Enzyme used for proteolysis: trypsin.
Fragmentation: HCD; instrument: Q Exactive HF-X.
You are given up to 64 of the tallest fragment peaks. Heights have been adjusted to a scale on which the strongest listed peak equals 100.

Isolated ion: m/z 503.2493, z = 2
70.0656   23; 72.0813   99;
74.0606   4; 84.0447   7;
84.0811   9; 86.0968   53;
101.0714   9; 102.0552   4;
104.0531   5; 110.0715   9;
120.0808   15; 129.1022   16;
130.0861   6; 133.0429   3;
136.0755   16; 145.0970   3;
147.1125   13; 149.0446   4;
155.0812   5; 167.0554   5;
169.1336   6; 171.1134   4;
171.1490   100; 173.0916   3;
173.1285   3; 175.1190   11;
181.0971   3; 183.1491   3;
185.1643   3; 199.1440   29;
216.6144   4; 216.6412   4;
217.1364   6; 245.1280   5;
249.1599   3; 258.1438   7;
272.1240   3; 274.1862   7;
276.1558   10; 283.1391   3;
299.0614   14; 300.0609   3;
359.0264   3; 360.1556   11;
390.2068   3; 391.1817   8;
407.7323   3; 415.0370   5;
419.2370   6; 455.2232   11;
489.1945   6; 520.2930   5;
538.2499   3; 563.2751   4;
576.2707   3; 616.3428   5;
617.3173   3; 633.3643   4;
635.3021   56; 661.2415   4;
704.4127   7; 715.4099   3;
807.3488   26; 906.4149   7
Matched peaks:
- y1+, 147.1125
- y2+, 276.1558
- y3+, 391.1817
- y4+, 538.2499
- y5+, 635.3021
- y7+, 807.3488
- y8+, 906.4149
- b2+, 199.1440
- y1-H2O+, 129.1022
- y1-NH3+, 130.0861
- y2-H2O+, 258.1438
- a2+, 171.1490
- int. PF, 245.1280
- int. VGD, 272.1240
- int. DPF, 360.1556
- int. PFDE, 489.1945
- P immonium, 70.0656
- V immonium, 72.0813
- E-H2O immonium, 84.0447
- K-NH3 immonium, 84.0811
- E immonium, 102.0552
- F immonium, 120.0808
Interpretation: VVGDPFDEK
Estimated confidence: 99%
Also possible: none close
Mods: none
Bonds covered: 7 of 8
Neutral mass: 1004.484 Da